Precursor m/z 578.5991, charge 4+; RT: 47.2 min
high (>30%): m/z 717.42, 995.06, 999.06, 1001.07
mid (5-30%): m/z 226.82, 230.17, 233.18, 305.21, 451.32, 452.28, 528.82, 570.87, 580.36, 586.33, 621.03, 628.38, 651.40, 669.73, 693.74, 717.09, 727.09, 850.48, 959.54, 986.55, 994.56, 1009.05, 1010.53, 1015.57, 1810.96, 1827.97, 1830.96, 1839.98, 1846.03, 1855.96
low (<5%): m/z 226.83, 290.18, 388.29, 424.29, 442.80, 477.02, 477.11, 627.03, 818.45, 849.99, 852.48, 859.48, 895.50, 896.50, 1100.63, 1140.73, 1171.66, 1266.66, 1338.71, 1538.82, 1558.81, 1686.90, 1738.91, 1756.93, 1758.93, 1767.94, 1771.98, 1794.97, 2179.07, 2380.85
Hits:
#1 (tmtpro)-FK(tmtpro)GDDGK(tmtpro)AEK(tmtpro): 0.99
Mods: a TMTpro tag on the N-terminus, a TMTpro tag on K2, a TMTpro tag on K7 and a TMTpro tag on K10; Calculated monoisotopic mass: 2310.3690 Da; Precursor error: -0.7 ppm; Share of listed intensity explained: 18%; Backbone bonds with an ion: 7 of 9; Precursor neutral mass: 2310.367 Da
Peak identities:
  570.87 y(5) 2+
  586.33 b(5) 2+
  621.03 b(9) 3+
  451.32 y(1)
  528.82 b(4) 2+
  651.40 y(3)
  628.38 y(6) 2+
  305.21 cleaved tag
  580.36 y(2)
  452.28 b(1)
  1171.66 b(5)
  442.80 b(2) 2+
  424.29 a(1)
  1140.73 y(5)

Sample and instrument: The proteins underwent trypsin digestion. Recorded on Orbitrap Fusion Lumos.